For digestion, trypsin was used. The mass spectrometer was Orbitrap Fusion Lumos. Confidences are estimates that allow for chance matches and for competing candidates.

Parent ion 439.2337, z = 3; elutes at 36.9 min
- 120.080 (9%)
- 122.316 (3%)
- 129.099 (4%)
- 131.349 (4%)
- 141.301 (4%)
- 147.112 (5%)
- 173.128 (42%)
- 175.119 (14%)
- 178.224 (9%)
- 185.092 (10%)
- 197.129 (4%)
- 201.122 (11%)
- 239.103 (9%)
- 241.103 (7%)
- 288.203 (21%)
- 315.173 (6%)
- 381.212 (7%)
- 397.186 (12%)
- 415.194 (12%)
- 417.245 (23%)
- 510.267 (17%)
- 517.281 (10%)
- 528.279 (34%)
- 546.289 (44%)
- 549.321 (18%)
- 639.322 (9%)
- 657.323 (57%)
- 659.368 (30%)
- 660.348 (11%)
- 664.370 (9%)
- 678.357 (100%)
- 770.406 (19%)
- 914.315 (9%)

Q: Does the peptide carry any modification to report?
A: No modifications to list.

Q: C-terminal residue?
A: The residue is arginine (R).

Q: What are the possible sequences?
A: ERELELEELR
Estimated probability: 99%

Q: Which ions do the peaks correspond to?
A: 657.323 b5 | 546.289 y4 | 528.279 b4 | 659.368 y5 | 417.245 y3 | 288.203 y2 | 770.406 b6 | 510.267 b4-H2O | 175.119 y1 | 397.186 b3-H2O | 415.194 b3

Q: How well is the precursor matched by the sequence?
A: With a calculated m/z of 439.2333, the error comes to +1.0 ppm.